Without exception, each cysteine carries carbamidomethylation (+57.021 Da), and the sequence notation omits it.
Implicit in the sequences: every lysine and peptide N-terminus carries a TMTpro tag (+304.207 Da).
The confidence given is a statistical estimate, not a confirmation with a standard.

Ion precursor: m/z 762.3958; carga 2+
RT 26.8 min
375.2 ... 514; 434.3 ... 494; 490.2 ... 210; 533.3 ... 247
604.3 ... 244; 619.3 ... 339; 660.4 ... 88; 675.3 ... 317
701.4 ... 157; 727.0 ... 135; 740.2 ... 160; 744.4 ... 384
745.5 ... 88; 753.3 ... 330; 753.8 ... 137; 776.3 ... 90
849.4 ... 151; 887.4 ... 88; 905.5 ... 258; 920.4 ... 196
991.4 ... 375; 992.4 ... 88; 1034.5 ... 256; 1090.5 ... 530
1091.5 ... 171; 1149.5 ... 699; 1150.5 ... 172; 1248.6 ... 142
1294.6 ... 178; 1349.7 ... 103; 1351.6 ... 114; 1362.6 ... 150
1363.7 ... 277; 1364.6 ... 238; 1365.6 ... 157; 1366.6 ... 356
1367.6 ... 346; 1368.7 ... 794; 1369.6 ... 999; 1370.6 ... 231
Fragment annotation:
y3	375.2
y4	490.2
y5	619.3
y7	849.4
y8	920.4
y9	991.4
y10	1090.5
b1	434.3
b2	533.3
b3	604.3
b4	675.3
b5	776.3
b6	905.5
b7	1034.5
b8	1149.5
b9	1248.6
b10	1349.7
b6-18	887.4
p-18^2	753.3
y9 isotope	992.4
y10 isotope	1091.5
b8 isotope	1150.5
Peptide: EVAATEEDVTR
How sure: firm
Modified residues: only the fixed ones | Formula: C57[13C]7H107N15[15N]2O25 | Mass error: -1.9 ppm | Bond coverage: 10 of 10 | Precursor neutral mass: 1522.777 Da | Order taken from the database: none

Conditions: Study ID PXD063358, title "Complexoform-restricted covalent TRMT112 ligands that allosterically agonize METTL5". The sample material stems from Homo sapiens. Chemical proteomic (activity-based protein profiling) study of bicyclopyrrolidine acrylamide stereoprobes to find proteins they engage stereoselectively in human cancer cells, leading to a TRMT112 ligand that acts only in the METTL5 complex. These runs are fractions of one TMT multiplex from protein-directed ABPP in Ramos cells pretreated with non-alkyne competitors or DMSO and then with stereomatched alkyne probes. Sample conditions: strain: Ramos; material: cells; extract: streptavidin enrichment of probe-labelled proteins (protein-directed ABPP); method: TMT multiplex, MS3, Orbitrap; multiplexed conditions: DMSO or competitors FWG-1A, FWG-1B, FWG-2A, FWG-2B (50 µM, 3 h) followed by alkyne probes FWG-3A, FWG-3B, FWG-4A, FWG-4B (10 µM, 1 h); fraction: 01. Proteolytic enzyme: trypsin. Fragmentation = CID. The fragment scans are low resolution (about ±0.5 m/z).